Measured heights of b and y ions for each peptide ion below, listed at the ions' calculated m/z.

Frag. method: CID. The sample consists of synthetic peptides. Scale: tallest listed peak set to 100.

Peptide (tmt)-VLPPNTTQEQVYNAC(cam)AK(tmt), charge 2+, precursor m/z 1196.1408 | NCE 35
376.28:3 [y1]
442.32:20 [b2]
447.31:3 [y2]
539.38:1 [b3]
607.34:6 [y3]
678.38:6 [y4]
750.47:2 [b5]
792.42:8 [y5]
851.52:2 [b6]
926.96:2 [y14^2]
952.57:2 [b7]
955.49:15 [y6]
975.48:100 [y15^2]
1032.03:15 [y16^2]
1054.56:6 [y7]
1080.63:2 [b8]
1182.61:3 [y8]
1209.67:2 [b9]
1311.66:6 [y9]
1337.73:4 [b10]
1436.79:7 [b11]
1439.72:4 [y10]
1540.76:6 [y11]
1599.86:4 [b12]
1641.81:3 [y12]
1713.90:3 [b13]
1755.85:2 [y13]
1784.94:3 [b14]
1852.91:5 [y14]
1949.96:46 [y15]

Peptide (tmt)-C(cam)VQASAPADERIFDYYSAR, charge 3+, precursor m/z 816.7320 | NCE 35
390.20:5 [b1]
461.21:2 [y7^2]
489.27:5 [b2]
496.25:2 [y4]
595.80:13 [y9^2]
617.33:6 [b3]
659.31:58 [y5]
660.32:100 [y10^2]
688.36:6 [b4]
707.85:4 [b11^2]
717.84:4 [y11^2]
753.35:1 [y12^2]
764.39:2 [b12^2]
774.34:7 [y6]
775.40:9 [b5]
801.88:4 [y13^2]
837.93:3 [b13^2]
846.43:14 [b6]
880.92:4 [y15^2]
895.44:81 [b14^2]
916.43:4 [y16^2]
921.41:4 [y7]
976.97:2 [b15^2]
980.46:4 [y17^2]
1014.52:2 [b8]
1030.00:8 [y18^2]
1034.49:6 [y8]
1058.50:4 [b16^2]
1102.02:3 [b17^2]
1129.55:36 [b9]
1137.54:3 [b18^2]
1258.59:2 [b10]
1319.64:1 [y10]

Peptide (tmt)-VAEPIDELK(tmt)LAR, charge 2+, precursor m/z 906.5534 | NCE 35
329.24:22 [b1]
359.24:1 [y3]
400.28:20 [b2]
479.82:8 [y6^2]
529.32:58 [b3]
626.37:6 [b4]
642.40:21 [y9^2]
706.92:2 [y10^2]
716.50:3 [y4]
727.44:1 [b9^2]
739.46:6 [b5]
742.44:8 [y11^2]
783.98:10 [b10^2]
819.50:15 [b11^2]
829.58:25 [y5]
854.48:76 [b6]
958.62:83 [y6]
983.52:12 [b7]
1073.65:8 [y7]
1096.61:2 [b8]
1186.74:2 [y8]
1283.79:100 [y9]
1412.83:16 [y10]
1453.87:2 [b9]
1483.87:39 [y11]
1566.95:2 [b10]
1637.99:12 [b11]

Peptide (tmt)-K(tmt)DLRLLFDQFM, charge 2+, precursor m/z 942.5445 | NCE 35
542.87:2 [b5^2]
587.43:4 [b1]
599.41:4 [b6^2]
672.94:3 [b7^2]
702.46:60 [b2]
730.46:100 [b8^2]
794.48:17 [b9^2]
815.54:1 [b3]
868.02:16 [b10^2]
913.45:3 [y7]
971.64:2 [b4]
1069.55:1 [y8]
1182.63:38 [y9]
1197.81:2 [b6]
1297.66:2 [y10]
1459.90:2 [b8]

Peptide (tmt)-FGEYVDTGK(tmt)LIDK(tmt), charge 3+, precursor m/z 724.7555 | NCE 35
359.24:1 [y4^2]
376.28:54 [y1]
377.24:15 [b1]
434.26:4 [b2]
491.30:12 [y2]
537.87:4 [y5^2]
563.30:22 [b3]
566.38:8 [y6^2]
604.39:13 [y3]
616.90:100 [y7^2]
674.42:12 [y8^2]
717.47:6 [y4]
726.37:3 [b4]
728.40:13 [b9^2]
784.94:26 [b10^2]
805.48:13 [y10^2]
825.43:8 [b5]
841.48:20 [b11^2]
870.00:3 [y11^2]
898.51:86 [y12^2]
899.00:65 [b12^2]
940.46:73 [b6]
1041.51:3 [b7]
1074.73:3 [y5]
1098.53:2 [b8]
1131.75:1 [y6]
1232.80:2 [y7]
1347.82:1 [y8]
1455.79:1 [b9]
1568.87:1 [b10]

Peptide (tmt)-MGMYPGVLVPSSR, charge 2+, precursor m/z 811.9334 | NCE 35
262.15:1 [y2]
361.21:18 [b1]
418.23:19 [b2]
446.24:40 [y4]
456.27:5 [y9^2]
545.30:12 [y5]
549.27:54 [b3]
603.32:2 [y11^2]
631.83:3 [y12^2]
658.39:16 [y6]
712.34:80 [b4]
757.46:8 [y7]
866.41:10 [b6]
911.53:100 [y9]
965.48:22 [b7]
1074.59:38 [y10]
1078.56:31 [b8]
1177.63:66 [b9]
1205.63:9 [y11]
1262.66:39 [y12]
1361.72:2 [b11]
1448.75:6 [b12]

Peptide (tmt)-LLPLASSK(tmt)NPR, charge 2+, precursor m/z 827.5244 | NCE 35
272.17:2 [y2]
343.25:33 [b1]
386.21:1 [y3]
456.34:40 [b2]
599.86:9 [y9^2]
656.40:12 [y10^2]
666.48:6 [b4]
691.94:4 [b9^2]
737.51:5 [b5]
740.47:4 [b10^2]
743.47:3 [y4]
830.50:1 [y5]
917.54:9 [y6]
988.57:8 [y7]
1101.66:2 [y8]
1198.71:100 [y9]
1268.83:1 [b8]
1311.79:21 [y10]
1382.88:4 [b9]
1479.93:2 [b10]

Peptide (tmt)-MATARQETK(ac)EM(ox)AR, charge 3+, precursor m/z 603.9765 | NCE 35
175.12:5 [y1]
246.16:4 [y2]
346.67:1 [y5^2]
361.21:11 [b1]
380.72:31 [b5^2]
393.19:8 [y3]
397.20:4 [y6^2]
432.25:7 [b2]
444.75:6 [b6^2]
461.72:3 [y7^2]
509.27:52 [b7^2]
522.23:23 [y4]
525.75:7 [y8^2]
533.30:19 [b3]
559.79:32 [b8^2]
639.32:4 [y10^2]
644.85:33 [b9^2]
689.84:7 [y11^2]
692.34:11 [y5]
709.37:100 [b10^2]
725.36:15 [y12^2]
760.43:8 [b5]
782.89:36 [b11^2]
793.39:21 [y6]
818.41:41 [b12^2]
922.43:6 [y7]
1017.53:3 [b7]
1050.49:10 [y8]
1118.58:3 [b8]